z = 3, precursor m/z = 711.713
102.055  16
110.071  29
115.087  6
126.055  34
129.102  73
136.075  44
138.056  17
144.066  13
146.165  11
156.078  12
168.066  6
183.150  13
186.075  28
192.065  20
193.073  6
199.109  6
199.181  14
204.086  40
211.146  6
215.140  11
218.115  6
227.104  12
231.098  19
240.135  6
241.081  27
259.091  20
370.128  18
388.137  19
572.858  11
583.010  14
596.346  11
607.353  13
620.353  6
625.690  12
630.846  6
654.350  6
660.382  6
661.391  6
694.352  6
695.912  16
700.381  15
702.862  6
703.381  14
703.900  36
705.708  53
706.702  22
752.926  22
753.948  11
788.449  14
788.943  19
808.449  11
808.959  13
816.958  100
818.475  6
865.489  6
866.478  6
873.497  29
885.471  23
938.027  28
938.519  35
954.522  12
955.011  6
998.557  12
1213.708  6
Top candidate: EEELGANAKFAGKNFRRPV
Estimated confidence: very strong
PTMs: none
Formula: C94H149N29O28
Calculated mass: 2132.1127 Da
Cleavages seen: 9 of 18
Stretches of unproven order: G5-A6, F10-K13, N14-R17, P18-V19
Peak labels: 102.055 a1, 215.140 y2, 231.098 a2, 241.081 b2-H2O, 259.091 b2, 370.128 b3-H2O, 388.137 b3, 596.346 y10^2+, 660.382 y11^2+, 695.912 y12^2+, 705.708 parent-H2O^3+, 752.926 y13^2+, 788.449 y6, 808.449 y15-NH3^2+, 816.958 y15^2+, 873.497 y16^2+, 938.027 y17^2+

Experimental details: Species: Diaphorina citri. No enzymatic digestion preceded the measurement of these peptides. The peptides were measured on Orbitrap Fusion Lumos.